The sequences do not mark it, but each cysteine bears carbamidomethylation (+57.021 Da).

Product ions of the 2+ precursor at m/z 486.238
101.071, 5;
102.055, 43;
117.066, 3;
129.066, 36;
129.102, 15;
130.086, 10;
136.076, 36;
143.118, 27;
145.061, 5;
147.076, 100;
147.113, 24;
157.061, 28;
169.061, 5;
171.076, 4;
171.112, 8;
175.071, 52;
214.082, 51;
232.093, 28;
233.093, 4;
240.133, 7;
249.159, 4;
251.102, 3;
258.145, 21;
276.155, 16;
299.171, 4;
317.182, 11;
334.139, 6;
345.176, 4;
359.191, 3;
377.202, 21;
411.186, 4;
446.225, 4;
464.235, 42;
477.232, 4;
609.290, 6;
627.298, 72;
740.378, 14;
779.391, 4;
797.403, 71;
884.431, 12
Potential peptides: {"SSGLYSTEK": "very high"}
Formula: C41H66N10O17; Calculated mass: 970.4607 Da; Intensity explained: 91%; Backbone bonds with an ion: 8 of 8; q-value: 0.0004; Neutral mass: 970.461 Da
Labelled peaks:
102.055  immonium E
117.066  SG-CO internal
129.102  y(1)-H2O
130.086  y(1)-NH3
136.076  immonium Y
143.118  GL-CO internal
145.061  SG internal
147.076  a(2)
147.113  y(1)
157.061  b(2)-H2O
171.112  GL internal
175.071  b(2)
214.082  b(3)-H2O
232.093  b(3)
233.093  YS-H2O internal
251.102  YS internal
258.145  y(2)-H2O
276.155  y(2)
317.182  a(4)
345.176  b(4)
359.191  y(3)-H2O
377.202  y(3)
446.225  y(4)-H2O
464.235  y(4)
477.232  precursor-H2O++
609.290  y(5)-H2O
627.298  y(5)
740.378  y(6)
779.391  y(7)-H2O
797.403  y(7)
884.431  y(8)

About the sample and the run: Proteins were digested with trypsin. Mass spectrometer Q Exactive HF, fragmentation HCD.